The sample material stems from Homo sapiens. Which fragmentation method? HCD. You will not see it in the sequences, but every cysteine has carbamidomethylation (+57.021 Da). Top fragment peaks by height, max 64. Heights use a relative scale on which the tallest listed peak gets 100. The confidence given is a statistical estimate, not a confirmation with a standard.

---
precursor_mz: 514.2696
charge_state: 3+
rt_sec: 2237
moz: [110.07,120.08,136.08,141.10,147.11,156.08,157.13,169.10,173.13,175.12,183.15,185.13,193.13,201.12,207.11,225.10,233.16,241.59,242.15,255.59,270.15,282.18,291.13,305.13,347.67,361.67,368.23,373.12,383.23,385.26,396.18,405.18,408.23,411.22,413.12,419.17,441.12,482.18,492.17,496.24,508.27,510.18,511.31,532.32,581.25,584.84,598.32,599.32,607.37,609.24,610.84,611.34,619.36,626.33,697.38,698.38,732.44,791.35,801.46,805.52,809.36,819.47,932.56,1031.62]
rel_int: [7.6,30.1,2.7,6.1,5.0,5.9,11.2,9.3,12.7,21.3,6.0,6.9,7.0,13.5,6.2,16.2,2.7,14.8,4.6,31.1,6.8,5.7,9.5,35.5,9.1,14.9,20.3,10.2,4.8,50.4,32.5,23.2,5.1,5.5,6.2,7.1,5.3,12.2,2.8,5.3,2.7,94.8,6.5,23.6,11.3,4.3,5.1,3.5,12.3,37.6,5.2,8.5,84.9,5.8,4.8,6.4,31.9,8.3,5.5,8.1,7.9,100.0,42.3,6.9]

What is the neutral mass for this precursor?
It comes to 1539.787 Da, via (m/z − 1.00728) × 3.

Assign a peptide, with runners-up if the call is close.
- PCN[Deamidated]HVLSLSFPIR, very high, 99%

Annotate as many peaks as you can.
175.12 [y1+ +R], 385.26 [y3+ +PI], 193.13 [y3++], 532.32 [y4+ +F], 619.36 [y5+ +S], 732.44 [y6+ +L], 819.47 [y7+ +S], 932.56 [y8+ +L], 1031.62 [y9+ +V], 584.84 [y10++ +H], 373.12 [b3+ +PCN[Deamidated]], 510.18 [b4+ +H], 255.59 [b4++], 609.24 [b5+ +V], 305.13 [b5++], 361.67 [b6++ +L], 809.36 [b7+ +S], 405.18 [b7++], 368.23 [y3-NH3+], 801.46 [y7-H2O+], 492.17 [b4-H2O+], 791.35 [b7-H2O+], 396.18 [b7-H2O++], 496.24 [b9-H2O++], 482.18 [a4+], 581.25 [a5+], 508.27 [prec-H2O+++], 173.13 [int LS-CO], 201.12 [int LS], 413.12 [int CN[Deamidated]H], 110.07 [immonium H], 120.08 [immonium F]

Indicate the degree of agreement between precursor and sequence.
From the calculated m/z, 514.2695, an error of +0.1 ppm follows.

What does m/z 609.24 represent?
m/z 609.24 represents b5+, namely the first 5 residues (PCNHV), charge 1+.

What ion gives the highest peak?
The signal at m/z 819.47 is annotated y7+: the last 7 residues (SLSFPIR), charge 1+.